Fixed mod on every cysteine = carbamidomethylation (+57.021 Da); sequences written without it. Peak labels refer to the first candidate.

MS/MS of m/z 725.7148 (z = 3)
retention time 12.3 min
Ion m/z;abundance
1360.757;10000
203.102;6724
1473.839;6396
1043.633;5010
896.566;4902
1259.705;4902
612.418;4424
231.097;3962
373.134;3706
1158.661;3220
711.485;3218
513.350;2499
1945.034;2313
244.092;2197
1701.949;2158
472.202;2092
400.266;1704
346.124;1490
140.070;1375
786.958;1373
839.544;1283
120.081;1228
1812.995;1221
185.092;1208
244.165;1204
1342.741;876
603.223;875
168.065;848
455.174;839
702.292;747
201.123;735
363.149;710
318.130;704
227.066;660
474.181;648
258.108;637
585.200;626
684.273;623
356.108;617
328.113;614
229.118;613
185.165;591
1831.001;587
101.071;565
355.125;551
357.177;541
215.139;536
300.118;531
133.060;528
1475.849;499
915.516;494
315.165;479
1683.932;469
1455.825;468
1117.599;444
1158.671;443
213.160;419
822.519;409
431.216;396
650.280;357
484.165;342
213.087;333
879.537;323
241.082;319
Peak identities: 244.165: y2 +PK | 400.266: y3 +R | 513.350: y4 +L | 612.418: y5 +V | 711.485: y6 +V | 839.544: y7 +Q | 896.566: y8 +G | 1043.633: y9 +F | 1158.661: y10 +D | 1259.705: y11 +T | 1360.757: y12 +T | 1473.839: y13 +I | 786.958: y14++ +V | 1701.949: y15 +E | 915.516: y16++ +Q | 1945.034: y17 +D | 231.097: b2 +TE | 346.124: b3 +D | 474.181: b4 +Q | 603.223: b5 +E | 702.292: b6 +V | 822.519: y7-NH3 | 879.537: y8-NH3 | 1342.741: y12-H2O | 1455.825: y13-H2O | 1683.932: y15-H2O | 1812.995: y16-NH3 | 213.087: b2-H2O | 328.113: b3-H2O | 203.102: a2 | 318.130: a3 | 185.165: internal VI-CO | 201.123: internal EV-CO | 213.160: internal VI | 215.139: internal IT | 229.118: internal EV | 244.092: internal DQ | 258.108: internal QE | 355.125: internal EDQ-H2O | 357.177: internal QEV | 373.134: internal EDQ | 431.216: internal ITTD | 472.202: internal DQEV | 101.071: imm(Q) | 120.081: imm(F)
ID: TEDQEVITTDFGQVVLRPK [near certain, 99%]
Modified residues: none; Chemical formula: C95H155N25O33; Explained intensity: 88%; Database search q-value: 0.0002; Observed mass: 2174.123 Da

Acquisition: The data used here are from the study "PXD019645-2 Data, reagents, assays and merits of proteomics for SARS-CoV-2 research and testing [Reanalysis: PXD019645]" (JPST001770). Peptides were generated by digestion with trypsin. The spectra were recorded on Orbitrap Fusion Lumos.